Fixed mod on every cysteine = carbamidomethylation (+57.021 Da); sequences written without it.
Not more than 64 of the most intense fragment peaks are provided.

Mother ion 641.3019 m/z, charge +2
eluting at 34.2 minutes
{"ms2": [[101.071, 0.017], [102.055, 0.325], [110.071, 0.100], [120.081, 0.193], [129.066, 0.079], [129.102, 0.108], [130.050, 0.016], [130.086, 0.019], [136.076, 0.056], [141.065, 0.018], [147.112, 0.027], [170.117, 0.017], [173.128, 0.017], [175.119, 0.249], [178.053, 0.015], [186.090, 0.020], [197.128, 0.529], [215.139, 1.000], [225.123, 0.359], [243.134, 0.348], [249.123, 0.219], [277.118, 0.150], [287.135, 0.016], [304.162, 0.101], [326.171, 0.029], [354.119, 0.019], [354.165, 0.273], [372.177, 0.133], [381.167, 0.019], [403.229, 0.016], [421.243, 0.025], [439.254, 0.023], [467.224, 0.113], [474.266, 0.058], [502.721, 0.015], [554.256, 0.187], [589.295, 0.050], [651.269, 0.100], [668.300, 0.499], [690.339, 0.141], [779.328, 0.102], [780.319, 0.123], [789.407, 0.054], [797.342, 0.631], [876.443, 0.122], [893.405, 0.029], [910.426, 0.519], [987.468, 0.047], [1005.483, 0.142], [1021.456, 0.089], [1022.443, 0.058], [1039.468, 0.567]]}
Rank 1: EIELENSYER 0.99
Modified residues: none
Mass error: +0.6 ppm
Bond coverage: 8 of 9
Taxon: Frankia alni
Residues the ladder does not order: E1-I2
Annotated peaks: a1 at 102.055 | immonium Y at 136.076 | y1 at 175.119 | a2 at 215.139 | b2-H2O at 225.123 | b2 at 243.134 | y2-NH3 at 287.135 | y2 at 304.162 | b3-H2O at 354.165 | b3 at 372.177 | y3 at 467.224 | y4 at 554.256 | y5-NH3 at 651.269 | y5 at 668.300 | y6-H2O at 779.328 | y6-NH3 at 780.319 | y6 at 797.342 | y7-NH3 at 893.405 | y7 at 910.426 | y8-H2O at 1021.456 | y8-NH3 at 1022.443 | y8 at 1039.468

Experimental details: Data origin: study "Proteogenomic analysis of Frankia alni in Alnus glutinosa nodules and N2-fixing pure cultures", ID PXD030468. In terms of species, the sample is from Frankia alni. Conditions of this sample: strain: ACN14a. Digestion enzyme: trypsin. Note that the instrument was Q Exactive HF.